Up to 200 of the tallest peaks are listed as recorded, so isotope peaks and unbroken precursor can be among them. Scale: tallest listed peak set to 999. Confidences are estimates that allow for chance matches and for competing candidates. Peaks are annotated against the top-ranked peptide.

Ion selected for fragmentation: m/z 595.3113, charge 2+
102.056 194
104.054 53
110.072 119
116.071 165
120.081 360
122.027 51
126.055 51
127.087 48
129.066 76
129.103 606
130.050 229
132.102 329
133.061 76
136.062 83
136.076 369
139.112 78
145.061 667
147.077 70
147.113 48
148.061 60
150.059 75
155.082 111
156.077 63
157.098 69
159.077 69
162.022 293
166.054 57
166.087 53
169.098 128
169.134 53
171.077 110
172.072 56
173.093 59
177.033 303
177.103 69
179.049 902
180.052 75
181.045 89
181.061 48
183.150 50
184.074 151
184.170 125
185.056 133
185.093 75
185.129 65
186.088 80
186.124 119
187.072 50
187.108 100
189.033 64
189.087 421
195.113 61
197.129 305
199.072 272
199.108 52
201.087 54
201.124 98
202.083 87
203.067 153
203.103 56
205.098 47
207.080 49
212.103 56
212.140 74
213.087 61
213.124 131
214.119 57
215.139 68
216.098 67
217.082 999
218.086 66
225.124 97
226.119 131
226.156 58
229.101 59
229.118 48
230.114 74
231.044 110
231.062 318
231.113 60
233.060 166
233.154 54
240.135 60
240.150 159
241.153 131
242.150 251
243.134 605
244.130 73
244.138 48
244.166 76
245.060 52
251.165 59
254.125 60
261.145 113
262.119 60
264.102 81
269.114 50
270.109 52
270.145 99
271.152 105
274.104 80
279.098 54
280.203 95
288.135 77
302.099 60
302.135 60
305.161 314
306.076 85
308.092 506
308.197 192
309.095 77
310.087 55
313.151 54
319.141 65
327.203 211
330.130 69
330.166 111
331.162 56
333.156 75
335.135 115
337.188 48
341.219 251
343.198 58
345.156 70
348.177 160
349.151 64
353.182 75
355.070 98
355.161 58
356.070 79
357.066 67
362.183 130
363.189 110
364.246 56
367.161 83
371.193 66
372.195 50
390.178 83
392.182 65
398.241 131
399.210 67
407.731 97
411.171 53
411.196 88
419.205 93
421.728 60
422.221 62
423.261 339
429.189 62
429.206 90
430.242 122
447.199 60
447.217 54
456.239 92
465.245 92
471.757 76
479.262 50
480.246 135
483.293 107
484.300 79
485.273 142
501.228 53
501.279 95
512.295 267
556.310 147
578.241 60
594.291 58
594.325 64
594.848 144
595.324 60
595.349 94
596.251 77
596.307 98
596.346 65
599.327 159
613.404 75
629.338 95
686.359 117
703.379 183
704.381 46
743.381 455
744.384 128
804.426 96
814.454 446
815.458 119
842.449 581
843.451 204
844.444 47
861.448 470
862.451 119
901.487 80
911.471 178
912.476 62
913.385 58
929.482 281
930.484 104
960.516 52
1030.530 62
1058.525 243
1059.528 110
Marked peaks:
102.056,imm(E)
132.102,y1
243.134,y2-H2O
244.138,y2-H2O isotope
254.125,b2-NH3
261.145,y2
271.152,b2
330.166,y3-H2O
348.177,y3
399.210,b3
421.728,b8²⁺
456.239,b9-H2O²⁺
465.245,b9²⁺
484.300,a4
512.295,b4
599.327,b5
686.359,b6
743.381,b7
744.384,b7 isotope
814.454,a8
815.458,a8 isotope
842.449,b8
843.451,b8 isotope
901.487,a9
911.471,b9-H2O
912.476,b9-H2O isotope
929.482,b9
930.484,b9 isotope
1030.530,a10
1058.525,b10
1059.528,b10 isotope
Putative peptide: NRQLSSGVSEI (prob. 0.99)
PTMs: none | Calculated mass: 1188.6099 Da | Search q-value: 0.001 | Protein match: Heat shock protein beta-1 (Hspb1, P14602) | Organism: Mus musculus | Measured neutral mass: 1188.608 Da | Order not shown by the fragments: N1-R2

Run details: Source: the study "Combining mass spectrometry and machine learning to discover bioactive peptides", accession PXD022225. The biological material was derived from Mus musculus. Digestion enzyme: none used. MS/MS fragmentation: HCD.